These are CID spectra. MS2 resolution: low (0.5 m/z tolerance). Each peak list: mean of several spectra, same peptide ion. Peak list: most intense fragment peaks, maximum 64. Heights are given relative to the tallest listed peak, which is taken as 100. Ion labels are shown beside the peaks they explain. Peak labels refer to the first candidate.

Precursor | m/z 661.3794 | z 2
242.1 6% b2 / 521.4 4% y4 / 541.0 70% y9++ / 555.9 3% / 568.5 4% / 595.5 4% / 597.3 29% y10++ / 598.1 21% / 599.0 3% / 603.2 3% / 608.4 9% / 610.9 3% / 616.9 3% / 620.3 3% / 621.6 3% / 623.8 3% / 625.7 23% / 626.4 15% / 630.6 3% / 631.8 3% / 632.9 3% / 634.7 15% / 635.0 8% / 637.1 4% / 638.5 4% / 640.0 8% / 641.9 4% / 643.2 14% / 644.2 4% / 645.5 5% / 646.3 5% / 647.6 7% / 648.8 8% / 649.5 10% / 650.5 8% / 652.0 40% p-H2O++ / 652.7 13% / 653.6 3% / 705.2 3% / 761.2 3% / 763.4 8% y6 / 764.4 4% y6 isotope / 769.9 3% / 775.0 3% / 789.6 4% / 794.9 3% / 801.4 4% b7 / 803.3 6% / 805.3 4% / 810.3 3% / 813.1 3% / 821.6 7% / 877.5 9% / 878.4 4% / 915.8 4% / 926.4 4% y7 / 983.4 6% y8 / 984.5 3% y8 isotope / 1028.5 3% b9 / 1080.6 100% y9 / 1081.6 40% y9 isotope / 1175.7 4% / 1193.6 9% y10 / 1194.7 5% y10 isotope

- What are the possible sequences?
  - KLPGYLENLFK (confidence 99%)

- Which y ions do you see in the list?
  y4, y6, y7, y8, y9 and y10.

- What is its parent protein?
  Signal recognition particle subunit srp72 (srp72, O59787), residues 311 to 321.

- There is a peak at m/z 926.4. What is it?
  The annotation at m/z 926.4 is y7, which stands for the last 7 residues (YLENLFK), charge 1+.